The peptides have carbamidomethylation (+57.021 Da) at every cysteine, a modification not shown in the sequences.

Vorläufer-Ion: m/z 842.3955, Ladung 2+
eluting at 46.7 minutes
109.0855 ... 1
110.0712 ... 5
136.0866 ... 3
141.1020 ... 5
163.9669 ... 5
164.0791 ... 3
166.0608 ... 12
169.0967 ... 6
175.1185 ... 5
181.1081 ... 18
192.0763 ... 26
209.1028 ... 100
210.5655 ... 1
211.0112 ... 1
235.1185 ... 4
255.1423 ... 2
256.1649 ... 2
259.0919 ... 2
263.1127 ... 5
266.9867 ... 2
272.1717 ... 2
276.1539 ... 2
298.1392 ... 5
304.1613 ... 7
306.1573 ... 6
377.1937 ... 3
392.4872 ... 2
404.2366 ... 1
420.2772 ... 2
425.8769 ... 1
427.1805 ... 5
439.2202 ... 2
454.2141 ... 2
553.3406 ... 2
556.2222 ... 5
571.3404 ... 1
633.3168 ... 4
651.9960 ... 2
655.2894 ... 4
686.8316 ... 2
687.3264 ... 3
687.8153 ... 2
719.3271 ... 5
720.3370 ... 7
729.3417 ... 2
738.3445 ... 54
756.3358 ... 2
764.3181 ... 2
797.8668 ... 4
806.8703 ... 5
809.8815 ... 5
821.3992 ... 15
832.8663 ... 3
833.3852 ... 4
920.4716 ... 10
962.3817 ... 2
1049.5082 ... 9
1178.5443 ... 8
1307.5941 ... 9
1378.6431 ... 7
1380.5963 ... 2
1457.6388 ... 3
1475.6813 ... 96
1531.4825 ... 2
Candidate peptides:
* AHPAEEEVTSSLEER (prob. 99%)
Modifications: none
Elemental formula: C69H110N20O29
Calculated mass: 1682.7748 Da
Explained intensity: 78%
Backbone bonds with an ion: 11 of 14
Protein's organism: Marchantia polymorpha
Order taken from the database: T9-S10, S11-E13
Matched peaks:
H immonium 110.0712
int. PA-CO 141.1020
int. PA 169.0967
y1+ 175.1185
a2+ 181.1081
b2+ 209.1028
int. HP 235.1185
int. EE 259.0919
int. PAE 298.1392
y2+ 304.1613
b3+ 306.1573
b4+ 377.1937
int. PAEE 427.1805
int. PAEEE 556.2222
y5+ 633.3168
int. PAEEEV 655.2894
y13-H2O++ 729.3417
y13++ 738.3445
b7+ 764.3181
y14-H2O++ 797.8668
y14++ 806.8703
y7+ 821.3992
parent-H2O++ 833.3852
y8+ 920.4716
y9+ 1049.5082
y10+ 1178.5443
y11+ 1307.5941
y12+ 1378.6431
y13+ 1475.6813

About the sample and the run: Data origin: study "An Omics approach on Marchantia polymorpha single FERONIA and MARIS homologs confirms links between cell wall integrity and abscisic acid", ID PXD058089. Taxonomy: Marchantia polymorpha. Sample conditions: run type: fraction series; material: thallus with rhizoids; pooled conditions: Tak-1, Tak-2, Mpfer-1, Mpmri-1; extract: strong cation exchange fractionation; fraction: SCX fraction 8. Enzymatic digestion was performed using trypsin. MS instrument: Q Exactive Plus | fragmentation: HCD.